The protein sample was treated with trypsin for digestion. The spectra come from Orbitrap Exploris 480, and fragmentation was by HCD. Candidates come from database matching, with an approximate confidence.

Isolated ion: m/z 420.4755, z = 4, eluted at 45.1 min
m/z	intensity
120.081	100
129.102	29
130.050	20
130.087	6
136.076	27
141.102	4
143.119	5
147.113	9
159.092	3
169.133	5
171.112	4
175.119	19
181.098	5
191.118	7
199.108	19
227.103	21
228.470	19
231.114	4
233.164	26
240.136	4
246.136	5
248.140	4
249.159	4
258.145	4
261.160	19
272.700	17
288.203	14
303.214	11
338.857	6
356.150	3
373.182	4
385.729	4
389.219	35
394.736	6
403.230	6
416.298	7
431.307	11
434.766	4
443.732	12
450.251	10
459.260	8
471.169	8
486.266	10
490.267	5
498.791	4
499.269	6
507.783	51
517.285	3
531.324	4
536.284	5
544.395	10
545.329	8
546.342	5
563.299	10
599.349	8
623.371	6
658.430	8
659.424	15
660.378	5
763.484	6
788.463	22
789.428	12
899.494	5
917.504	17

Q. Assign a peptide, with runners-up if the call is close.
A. {"FIQFEPEEDIKRK": "secure, 99%"}

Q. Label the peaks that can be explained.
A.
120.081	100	imm F
129.102	29	y1-H2O
130.050	20	?
130.087	6	y1-NH3
136.076	27	?
141.102	4	?
143.119	5	?
147.113	9	y1
159.092	3	?
169.133	5	?
171.112	4	?
175.119	19	?
181.098	5	?
191.118	7	?
199.108	19	int. EP-CO
227.103	21	int. EP
228.470	19	?
231.114	4	?
233.164	26	a2
240.136	4	?
246.136	5	?
248.140	4	?
249.159	4	?
258.145	4	?
261.160	19	b2
272.700	17	y4^2
288.203	14	?
303.214	11	y2
338.857	6	y8^3
356.150	3	?
373.182	4	?
385.729	4	y6-H2O^2
389.219	35	b3
394.736	6	y6^2
403.230	6	?
416.298	7	?
431.307	11	y3
434.766	4	?
443.732	12	?
450.251	10	y7-H2O^2
459.260	8	y7^2
471.169	8	int. PEED
486.266	10	?
490.267	5	?
498.791	4	?
499.269	6	y8-NH3^2
507.783	51	y8^2
517.285	3	?
531.324	4	?
536.284	5	b4
544.395	10	y4
545.329	8	?
546.342	5	?
563.299	10	y9-H2O^2
599.349	8	?
623.371	6	?
658.430	8	?
659.424	15	y5
660.378	5	?
763.484	6	?
788.463	22	y6
789.428	12	?
899.494	5	y7-H2O
917.504	17	y7